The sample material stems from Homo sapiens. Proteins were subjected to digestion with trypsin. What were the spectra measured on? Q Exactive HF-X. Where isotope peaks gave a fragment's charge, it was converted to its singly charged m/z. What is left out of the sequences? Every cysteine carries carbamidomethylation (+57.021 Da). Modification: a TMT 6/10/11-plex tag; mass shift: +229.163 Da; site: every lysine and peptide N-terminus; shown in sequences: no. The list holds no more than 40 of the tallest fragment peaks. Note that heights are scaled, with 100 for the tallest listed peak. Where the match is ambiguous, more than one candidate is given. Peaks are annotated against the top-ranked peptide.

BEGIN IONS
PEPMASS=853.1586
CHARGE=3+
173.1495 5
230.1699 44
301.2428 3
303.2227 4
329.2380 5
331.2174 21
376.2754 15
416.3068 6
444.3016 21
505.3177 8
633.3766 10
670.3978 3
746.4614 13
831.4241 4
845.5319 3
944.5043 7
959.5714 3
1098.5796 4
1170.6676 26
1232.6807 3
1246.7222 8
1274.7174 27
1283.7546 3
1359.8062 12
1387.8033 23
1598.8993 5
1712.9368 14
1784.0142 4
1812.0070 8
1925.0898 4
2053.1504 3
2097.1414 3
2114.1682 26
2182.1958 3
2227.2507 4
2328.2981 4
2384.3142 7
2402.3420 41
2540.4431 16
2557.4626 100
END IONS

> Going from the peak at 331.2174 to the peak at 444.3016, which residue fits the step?
Spacing 113.0842 -> leucine or isoleucine (L/I), residue mass 113.0841.

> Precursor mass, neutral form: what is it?
It is 2556.454 Da, since (m/z − 1.00728) × 3 gives that value.

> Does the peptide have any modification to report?
No, none to report.

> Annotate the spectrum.
376.2754 is y(1), 505.3177 is y(2), 633.3766 is y(3), 746.4614 is y(4), 845.5319 is y(5), 959.5714 is y(6), 1170.6676 is y(8), 1283.7546 is y(9), 2114.1682 is y(14), 2227.2507 is y(15), 331.2174 is b(1), 444.3016 is b(2), 670.3978 is b(4), 1274.7174 is b(7), 1387.8033 is b(8), 1598.8993 is b(10), 1712.9368 is b(11), 1812.0070 is b(12), 1925.0898 is b(13), 2053.1504 is b(14), 2182.1958 is b(15), 2097.1414 is y(14)-17, 303.2227 is a(1), 416.3068 is a(2), 1246.7222 is a(7), 1359.8062 is a(8), 1784.0142 is a(12), 2557.4626 is precursor, 831.4241 is int(PECSK), 944.5043 is int(PECSKL), 230.1699 is whole tag

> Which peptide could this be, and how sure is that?
TLPECSKLPNNVLQEK (confidence 99%)

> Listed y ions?
y1, y2, y3, y4, y5, y6, y8, y9, y14 and y15.

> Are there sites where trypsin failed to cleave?
1 missed: after K7.